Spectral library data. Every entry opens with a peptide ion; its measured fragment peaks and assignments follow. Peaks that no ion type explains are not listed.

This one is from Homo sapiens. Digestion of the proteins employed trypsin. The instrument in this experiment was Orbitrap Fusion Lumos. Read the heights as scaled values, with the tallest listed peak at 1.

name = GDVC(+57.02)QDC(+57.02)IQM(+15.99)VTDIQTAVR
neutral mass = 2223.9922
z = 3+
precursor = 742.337
• (175.118;0.21) = y1
• (201.123;0.09) = internal-VT
• (272.123;0.11) = b3
• (274.187;0.09) = y2
• (289.096;0.15) = internal-C(+57.02)Q
• (404.123;0.19) = internal-C(+57.02)QD
• (446.272;0.22) = y4
• (517.205;0.09) = internal-QDC(+57.02)I
• (560.209;0.07) = b5
• (574.331;0.40) = y5
• (630.322;0.08) = y11-H2O++
• (687.413;0.41) = y6
• (802.443;0.53) = y7
• (835.270;0.12) = b7
• (885.482;0.08) = y8-H2O
• (903.489;1.00) = y8
• (1002.556;0.32) = y9
• (1085.588;0.16) = y10-CH4SO
• (1149.598;0.12) = y10
Confidence: very strong, 99%